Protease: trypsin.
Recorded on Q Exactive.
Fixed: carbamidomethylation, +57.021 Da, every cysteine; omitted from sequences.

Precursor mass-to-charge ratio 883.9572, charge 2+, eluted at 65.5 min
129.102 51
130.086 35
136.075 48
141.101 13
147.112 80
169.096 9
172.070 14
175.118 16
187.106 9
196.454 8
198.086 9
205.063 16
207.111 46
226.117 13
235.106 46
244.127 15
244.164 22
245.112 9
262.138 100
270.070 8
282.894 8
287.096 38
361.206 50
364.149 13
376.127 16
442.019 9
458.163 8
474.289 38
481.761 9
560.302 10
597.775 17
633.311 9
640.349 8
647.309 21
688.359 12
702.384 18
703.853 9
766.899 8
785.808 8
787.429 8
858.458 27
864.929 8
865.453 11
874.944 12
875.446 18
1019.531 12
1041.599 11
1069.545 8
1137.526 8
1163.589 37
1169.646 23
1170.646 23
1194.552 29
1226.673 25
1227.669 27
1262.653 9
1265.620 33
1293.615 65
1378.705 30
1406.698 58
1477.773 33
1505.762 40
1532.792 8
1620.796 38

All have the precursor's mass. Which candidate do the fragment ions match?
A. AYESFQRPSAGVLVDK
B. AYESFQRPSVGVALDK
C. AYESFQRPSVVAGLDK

A

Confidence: near certain, 99%
Peaks accounted for: y1 = 147.112, y2 = 262.138, y3 = 361.206, y4 = 474.289, y10 = 1041.599, y11 = 1169.646, y13++ = 702.384, y14 = 1532.792, y14++ = 766.899, b2 = 235.106, b3 = 364.149, b10 = 1137.526, b11 = 1194.552, b11++ = 597.775, b12 = 1293.615, b12++ = 647.309, b13 = 1406.698, b13++ = 703.853, b14 = 1505.762, b15 = 1620.796, y1-H2O = 129.102, y1-NH3 = 130.086, y2-H2O = 244.127, y2-NH3 = 245.112, a2 = 207.111, a12 = 1265.620, a13 = 1378.705, a14 = 1477.773, p-H2O++ = 874.944, p-NH3++ = 875.446, immonium Y = 136.075, y11 13C = 1170.646
Probably co-isolated: M[Oxidation]GGNYGPTIAVQNEAVK, charge 2, m/z 882.93; its peaks: b2 = 205.063, b4 = 376.127, y5 = 560.302, y6 = 688.359, y7 = 787.429, y8 = 858.458, y12 = 1226.673